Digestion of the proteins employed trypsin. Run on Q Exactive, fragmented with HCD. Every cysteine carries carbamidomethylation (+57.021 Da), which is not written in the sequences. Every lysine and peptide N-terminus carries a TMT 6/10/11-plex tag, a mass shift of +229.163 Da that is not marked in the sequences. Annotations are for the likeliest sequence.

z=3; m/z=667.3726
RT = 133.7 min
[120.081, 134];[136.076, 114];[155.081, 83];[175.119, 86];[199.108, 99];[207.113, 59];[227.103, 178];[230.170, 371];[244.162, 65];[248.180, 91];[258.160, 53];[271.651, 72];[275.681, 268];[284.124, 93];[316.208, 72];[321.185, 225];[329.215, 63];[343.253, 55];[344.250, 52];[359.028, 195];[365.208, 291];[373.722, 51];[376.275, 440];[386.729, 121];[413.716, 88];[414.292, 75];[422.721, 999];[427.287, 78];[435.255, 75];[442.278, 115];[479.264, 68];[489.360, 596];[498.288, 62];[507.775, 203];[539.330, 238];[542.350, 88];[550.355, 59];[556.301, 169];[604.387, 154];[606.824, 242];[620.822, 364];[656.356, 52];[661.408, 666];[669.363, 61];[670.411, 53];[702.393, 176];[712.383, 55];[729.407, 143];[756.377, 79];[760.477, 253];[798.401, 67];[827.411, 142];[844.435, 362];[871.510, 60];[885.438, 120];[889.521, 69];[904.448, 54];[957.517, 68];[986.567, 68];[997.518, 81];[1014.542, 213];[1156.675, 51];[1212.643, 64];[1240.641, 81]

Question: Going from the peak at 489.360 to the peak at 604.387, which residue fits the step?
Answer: The match is aspartate (D): gap 115.027, residue mass 115.027.

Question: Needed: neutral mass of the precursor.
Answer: 1999.096 Da, where the mass equals 3 times (m/z − 1.00728).

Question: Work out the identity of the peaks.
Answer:
376.275,y1 +K
489.360,y2 +I
604.387,y3 +D
661.408,y4 +G
760.477,y5 +V
889.521,y6 +E
986.567,y7 +P
1156.675,y9 +LG
258.160,b2²⁺ +RE
729.407,b4 +VD
365.208,b4²⁺
844.435,b5 +D
422.721,b5²⁺
957.517,b6 +L
479.264,b6²⁺
1014.542,b7 +G
507.775,b7²⁺
556.301,b8²⁺ +P
1240.641,b9 +E
620.822,b9²⁺
756.377,b12²⁺ +VGD
871.510,y6-H2O
498.288,b2-NH3
712.383,b4-NH3
827.411,b5-NH3
413.716,b5-H2O²⁺
997.518,b7-NH3
1212.643,a9
155.081,int GP
199.108,int PE-CO
227.103,int PE
284.124,int GPE
230.170,cleaved tag

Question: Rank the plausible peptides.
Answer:
1. REVDDLGPEVGDIK 0.99

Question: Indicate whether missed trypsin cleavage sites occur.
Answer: 1; cleavage was missed after R1.

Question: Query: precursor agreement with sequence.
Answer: From the calculated m/z, 667.3737, an error of -1.6 ppm follows.